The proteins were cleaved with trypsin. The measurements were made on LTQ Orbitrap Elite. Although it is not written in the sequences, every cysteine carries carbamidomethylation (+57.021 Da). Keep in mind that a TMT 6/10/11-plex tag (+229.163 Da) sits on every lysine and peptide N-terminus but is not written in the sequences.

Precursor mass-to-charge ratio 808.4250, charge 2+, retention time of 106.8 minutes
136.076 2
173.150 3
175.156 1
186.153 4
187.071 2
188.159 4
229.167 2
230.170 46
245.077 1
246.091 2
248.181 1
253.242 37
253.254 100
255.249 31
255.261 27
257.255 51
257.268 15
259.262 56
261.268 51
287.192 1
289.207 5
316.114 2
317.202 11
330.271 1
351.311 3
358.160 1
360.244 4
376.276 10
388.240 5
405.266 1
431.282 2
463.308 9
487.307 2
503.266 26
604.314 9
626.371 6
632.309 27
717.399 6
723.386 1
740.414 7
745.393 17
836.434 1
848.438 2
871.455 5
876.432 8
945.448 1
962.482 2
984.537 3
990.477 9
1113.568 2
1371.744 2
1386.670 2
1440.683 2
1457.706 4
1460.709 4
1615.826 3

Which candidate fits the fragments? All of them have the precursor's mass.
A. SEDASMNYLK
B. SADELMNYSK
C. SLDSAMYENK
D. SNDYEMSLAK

SADELMNYSK, candidate B. Compare the matched b and y ions: 4 for A, 13 for B, 2 for C and 2 for D.

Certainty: firm
Peak annotations: 136.076 is immonium Y, 230.170 is tag ion, 289.207 is a1, 316.114 is internal ADE, 317.202 is b1, 358.160 is internal DEL, 360.244 is a2, 376.276 is y1, 388.240 is b2, 463.308 is y2, 503.266 is b3, 604.314 is a4, 626.371 is y3, 632.309 is b4, 717.399 is a5, 723.386 is y4-NH3, 740.414 is y4, 745.393 is b5, 848.438 is a6, 871.455 is y5, 876.432 is b6, 962.482 is a7, 984.537 is y6, 990.477 is b7